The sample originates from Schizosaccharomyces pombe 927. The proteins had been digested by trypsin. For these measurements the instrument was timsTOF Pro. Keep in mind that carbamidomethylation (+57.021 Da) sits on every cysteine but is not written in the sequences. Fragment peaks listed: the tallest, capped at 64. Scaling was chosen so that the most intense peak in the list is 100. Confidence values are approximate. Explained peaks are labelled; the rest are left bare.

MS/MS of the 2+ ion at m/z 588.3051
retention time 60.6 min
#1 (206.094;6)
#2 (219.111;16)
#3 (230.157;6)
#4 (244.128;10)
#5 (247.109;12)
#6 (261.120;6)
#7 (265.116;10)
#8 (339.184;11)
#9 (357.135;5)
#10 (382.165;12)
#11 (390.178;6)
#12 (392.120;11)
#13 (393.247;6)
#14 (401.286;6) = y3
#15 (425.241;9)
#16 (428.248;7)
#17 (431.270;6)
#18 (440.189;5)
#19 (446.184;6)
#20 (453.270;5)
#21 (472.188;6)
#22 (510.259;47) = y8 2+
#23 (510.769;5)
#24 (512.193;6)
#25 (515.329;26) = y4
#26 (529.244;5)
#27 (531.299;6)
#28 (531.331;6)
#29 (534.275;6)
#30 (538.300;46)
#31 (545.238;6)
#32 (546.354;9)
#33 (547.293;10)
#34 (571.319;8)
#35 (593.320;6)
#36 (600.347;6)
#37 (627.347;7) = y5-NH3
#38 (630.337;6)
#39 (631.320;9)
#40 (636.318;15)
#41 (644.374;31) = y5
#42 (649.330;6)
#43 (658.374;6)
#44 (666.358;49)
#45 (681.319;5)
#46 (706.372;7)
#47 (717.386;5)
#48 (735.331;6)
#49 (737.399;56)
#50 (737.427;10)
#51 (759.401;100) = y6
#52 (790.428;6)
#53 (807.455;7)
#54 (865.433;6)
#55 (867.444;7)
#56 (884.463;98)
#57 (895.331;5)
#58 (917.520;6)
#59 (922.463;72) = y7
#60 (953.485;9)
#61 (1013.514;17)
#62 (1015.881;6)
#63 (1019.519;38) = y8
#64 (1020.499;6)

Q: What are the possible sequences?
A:
* GVPYDENLIR (99%)
Likely interfering peptide: YEFAQSIYR (2+), giving y4 538.30, y5 666.36, y6 737.40, y7 884.46